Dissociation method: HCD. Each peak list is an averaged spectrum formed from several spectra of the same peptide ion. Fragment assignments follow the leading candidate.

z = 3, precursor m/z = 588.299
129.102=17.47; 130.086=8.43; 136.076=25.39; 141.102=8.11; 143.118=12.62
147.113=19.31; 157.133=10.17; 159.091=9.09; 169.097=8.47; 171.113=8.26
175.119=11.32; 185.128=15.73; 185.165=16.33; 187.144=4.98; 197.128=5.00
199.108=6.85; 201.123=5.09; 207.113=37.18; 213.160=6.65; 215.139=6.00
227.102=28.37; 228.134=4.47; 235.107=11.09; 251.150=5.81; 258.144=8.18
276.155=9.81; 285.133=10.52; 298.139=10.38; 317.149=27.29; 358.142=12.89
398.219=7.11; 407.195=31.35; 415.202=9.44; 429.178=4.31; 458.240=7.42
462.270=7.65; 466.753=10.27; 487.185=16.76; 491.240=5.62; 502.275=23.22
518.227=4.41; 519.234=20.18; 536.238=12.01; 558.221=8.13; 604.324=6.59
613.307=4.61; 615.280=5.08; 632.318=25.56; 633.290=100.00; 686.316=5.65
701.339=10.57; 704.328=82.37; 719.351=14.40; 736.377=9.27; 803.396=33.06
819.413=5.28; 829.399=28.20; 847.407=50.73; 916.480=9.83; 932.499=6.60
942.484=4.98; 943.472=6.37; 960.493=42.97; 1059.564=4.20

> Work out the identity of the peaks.
  147.113 y1
  276.155 y2
  407.195 y3
  536.238 y4
  633.290 y5
  317.149 y5^2
  704.328 y6
  803.396 y7
  916.480 y8
  235.107 b2
  519.234 b4
  632.318 b5
  719.351 b6
  847.407 b7
  960.493 b8
  1059.564 b9
  129.102 y1-18
  130.086 y1-17
  258.144 y2-18
  518.227 y4-18
  615.280 y5-18
  686.316 y6-18
  701.339 b6-18
  829.399 b7-18
  415.202 b7-18^2
  942.484 b8-18
  943.472 b8-17
  207.113 a2
  491.240 a4
  604.324 a5
  819.413 a7
  932.499 a8
  141.102 AP-28 internal
  143.118 VA-28 internal
  169.097 AP internal
  171.113 VA internal
  185.165 LV-28 internal
  199.108 PE-28 internal
  201.123 LS internal
  213.160 LV internal
  227.102 PE internal
  251.150 HL internal
  285.133 FH internal
  298.139 APE internal
  358.142 PEM internal
  398.219 FHL internal
  429.178 APEM internal
  487.185 PEME internal

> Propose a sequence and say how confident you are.
SFFHLSQLVAPEMEK 99%

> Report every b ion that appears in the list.
b2, b4, b5, b6, b7, b8 and b9.